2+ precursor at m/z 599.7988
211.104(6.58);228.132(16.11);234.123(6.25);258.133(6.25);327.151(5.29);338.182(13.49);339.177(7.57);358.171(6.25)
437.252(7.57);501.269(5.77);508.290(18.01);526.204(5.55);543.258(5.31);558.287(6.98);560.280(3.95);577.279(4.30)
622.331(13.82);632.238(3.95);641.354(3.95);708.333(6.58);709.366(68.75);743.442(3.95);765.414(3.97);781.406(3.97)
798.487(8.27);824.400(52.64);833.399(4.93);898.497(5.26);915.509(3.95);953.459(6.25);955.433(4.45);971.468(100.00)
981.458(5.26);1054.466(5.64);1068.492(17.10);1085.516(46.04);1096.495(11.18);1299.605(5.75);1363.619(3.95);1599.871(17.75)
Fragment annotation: 338.182 (y2), 437.252 (y3), 508.290 (y4), 622.331 (y5), 709.366 (y6), 824.400 (y7), 971.468 (y8), 1085.516 (y9), 543.258 (y9^2), 228.132 (b2), 953.459 (y8-H2O), 1068.492 (y9-NH3), 211.104 (b2-NH3), 358.171 (b3-NH3)
Ranked matches:
#1 INFDSNAVYR (prob. 99%)
Monoisotopic mass: 1197.5778 Da
Precursor mass error: +4.3 ppm
Backbone bonds with an ion: 8 of 9
Residues the ladder does not order: Y9-R10

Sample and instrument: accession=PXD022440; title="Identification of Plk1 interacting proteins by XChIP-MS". The sample under study is from Xenopus laevis. The proteins had been digested by trypsin. Acquired on TripleTOF 4600.